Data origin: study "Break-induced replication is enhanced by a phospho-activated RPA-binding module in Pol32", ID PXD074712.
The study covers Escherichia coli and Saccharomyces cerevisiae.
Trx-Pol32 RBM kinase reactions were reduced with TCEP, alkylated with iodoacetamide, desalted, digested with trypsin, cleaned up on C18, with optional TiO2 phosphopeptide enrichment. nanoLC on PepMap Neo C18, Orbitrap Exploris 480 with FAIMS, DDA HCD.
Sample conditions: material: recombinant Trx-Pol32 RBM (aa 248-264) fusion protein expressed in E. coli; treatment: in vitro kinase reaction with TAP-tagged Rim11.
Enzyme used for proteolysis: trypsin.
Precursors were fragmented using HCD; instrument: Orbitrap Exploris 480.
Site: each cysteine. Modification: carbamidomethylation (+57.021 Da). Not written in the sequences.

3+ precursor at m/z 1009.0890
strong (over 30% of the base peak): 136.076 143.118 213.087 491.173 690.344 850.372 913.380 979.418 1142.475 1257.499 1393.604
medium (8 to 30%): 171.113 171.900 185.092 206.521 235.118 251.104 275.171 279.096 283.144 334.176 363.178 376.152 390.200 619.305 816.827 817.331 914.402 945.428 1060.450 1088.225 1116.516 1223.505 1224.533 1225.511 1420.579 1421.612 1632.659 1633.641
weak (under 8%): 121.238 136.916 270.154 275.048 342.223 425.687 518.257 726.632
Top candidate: AVYFPHQASNYDPDYDYECATQDGAK
Certainty: 99%
Elemental formula: C133H181N33O47S
Matched intensity: 69%
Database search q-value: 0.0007
Species: Escherichia coli
Ions assigned:
imm. Y	136.08
a2	143.12
b2	171.11
internal DP-CO	185.09
internal DP	213.09
internal PH	235.12
internal YD-CO	251.10
y3	275.17
internal YD	279.10
b3	334.18
internal PHQ	363.18
internal YDP	376.15
y4	390.20
y8^2	425.69
y5	518.26
y6	619.31
y7	690.34
y14^2	816.83
y14^2 isotope	817.33
y8	850.37
y9	979.42
y10	1142.48
y11	1257.50
b12	1393.60
y12	1420.58
y14	1632.66